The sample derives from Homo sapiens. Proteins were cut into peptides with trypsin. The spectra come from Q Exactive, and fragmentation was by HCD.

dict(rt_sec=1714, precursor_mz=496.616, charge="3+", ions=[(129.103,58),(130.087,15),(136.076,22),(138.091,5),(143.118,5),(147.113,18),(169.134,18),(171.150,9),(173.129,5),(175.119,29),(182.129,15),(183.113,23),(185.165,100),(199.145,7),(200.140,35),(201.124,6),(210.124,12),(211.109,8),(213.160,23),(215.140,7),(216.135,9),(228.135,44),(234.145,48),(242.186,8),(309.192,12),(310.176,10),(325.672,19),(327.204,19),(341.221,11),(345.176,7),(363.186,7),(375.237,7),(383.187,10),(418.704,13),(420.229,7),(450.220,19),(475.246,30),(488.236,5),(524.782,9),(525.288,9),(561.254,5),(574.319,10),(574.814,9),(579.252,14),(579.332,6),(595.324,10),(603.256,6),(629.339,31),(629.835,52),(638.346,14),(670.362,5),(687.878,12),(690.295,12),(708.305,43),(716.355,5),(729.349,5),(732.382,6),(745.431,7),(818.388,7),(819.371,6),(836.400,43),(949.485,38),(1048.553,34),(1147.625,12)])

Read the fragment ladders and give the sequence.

The 3+ precursor ion, m/z 496.616, has neutral mass 1486.826 Da.

y-ion ladder, read starting at the C-terminus, from H2O plus a proton (19.018):
y1 147.113: +128.095 = K
y2 234.145: +87.032 = S
y3 363.186: +129.041 = E
y4 450.220: +87.034 = S
y6 708.305: +258.085 = perhaps E + E
y7 836.400: +128.095 = K
y8 949.485: +113.085 = L/I
y9 1048.553: +99.068 = V
y10 1147.625: +99.072 = V
Spacing between the final y ion and MH+: 340.21 = a gap of unknown composition

Series: b; read from: N-terminus; start: a proton (1.007):
b2 213.160: +212.153 = possibly L/I + V
b3 341.221: +128.061 = Q

Result: (212.153 Da)QVVLK(258.085 Da)SESK, incomplete where a mass is shown. Each L may be isoleucine.

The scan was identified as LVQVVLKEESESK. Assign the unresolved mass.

- LV: calculated 212.152, observed 212.153
- EE: calculated 258.085, observed 258.085
The whole peptide comes to 1486.824 Da, against 1486.826 measured.

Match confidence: 0.99
Peak assignments:
129.103,y1-H2O
130.087,y1-NH3
147.113,y1
171.150,VV-CO internal
185.165,a2
199.145,VV internal
200.140,VQ-CO internal
213.160,b2
216.135,y2-H2O
228.135,VQ internal
234.145,y2
242.186,LK internal
327.204,VQV internal
341.221,b3
345.176,y3-H2O
363.186,y3
418.704,y7²⁺
450.220,y4
475.246,y8²⁺
524.782,y9²⁺
525.288,y9²⁺+i
561.254,y5-H2O
574.319,y10²⁺
629.339,y11-H2O²⁺
629.835,y11-NH3²⁺
638.346,y11²⁺
687.878,y12²⁺
690.295,y6-H2O
708.305,y6
818.388,y7-H2O
819.371,y7-NH3
836.400,y7
949.485,y8
1048.553,y9
1147.625,y10